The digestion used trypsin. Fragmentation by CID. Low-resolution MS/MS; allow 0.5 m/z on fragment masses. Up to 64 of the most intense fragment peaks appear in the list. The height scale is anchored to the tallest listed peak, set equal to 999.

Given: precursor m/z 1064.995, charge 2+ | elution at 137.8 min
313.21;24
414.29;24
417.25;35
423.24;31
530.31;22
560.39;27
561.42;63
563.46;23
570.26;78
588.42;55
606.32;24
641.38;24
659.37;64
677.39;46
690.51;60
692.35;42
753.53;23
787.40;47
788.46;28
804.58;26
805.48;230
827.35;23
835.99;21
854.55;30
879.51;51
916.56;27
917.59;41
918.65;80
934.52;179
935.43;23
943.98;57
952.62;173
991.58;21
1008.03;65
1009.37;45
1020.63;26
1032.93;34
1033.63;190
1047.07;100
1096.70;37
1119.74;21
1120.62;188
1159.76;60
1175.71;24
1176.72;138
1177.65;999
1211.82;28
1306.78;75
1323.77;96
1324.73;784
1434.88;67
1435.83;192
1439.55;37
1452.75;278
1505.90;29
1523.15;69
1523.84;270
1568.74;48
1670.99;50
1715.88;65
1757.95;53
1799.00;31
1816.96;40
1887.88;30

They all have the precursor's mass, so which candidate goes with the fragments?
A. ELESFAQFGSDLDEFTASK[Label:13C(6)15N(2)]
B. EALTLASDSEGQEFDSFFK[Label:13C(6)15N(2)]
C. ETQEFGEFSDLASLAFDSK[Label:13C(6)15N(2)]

Candidate A. Number of matched b and y ions: 29 for A, 0 for B and 2 for C.

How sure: 0.99
Peak assignments: 313.21 is y(3), 414.29 is y(4), 561.42 is y(5), 588.42 is b(5)-18, 606.32 is b(5), 659.37 is b(6)-18, 677.39 is b(6), 690.51 is y(6), 805.48 is y(7) or b(7), 835.99 is y(15)(2+), 879.51 is y(16)(2+), 918.65 is y(8), 934.52 is b(8)-18, 943.98 is y(17)(2+), 952.62 is b(8), 991.58 is b(9)-18, 1033.63 is y(9), 1096.70 is b(10), 1120.62 is y(10), 1159.76 is y(11)-18, 1177.65 is y(11), 1324.73 is y(12), 1434.88 is y(13)-18, 1435.83 is y(13)-17, 1452.75 is y(13), 1505.90 is y(14)-18, 1523.84 is y(14), 1568.74 is b(14), 1670.99 is y(15), 1715.88 is b(15), 1757.95 is y(16), 1799.00 is b(16)-18, 1816.96 is b(16), 1887.88 is b(17)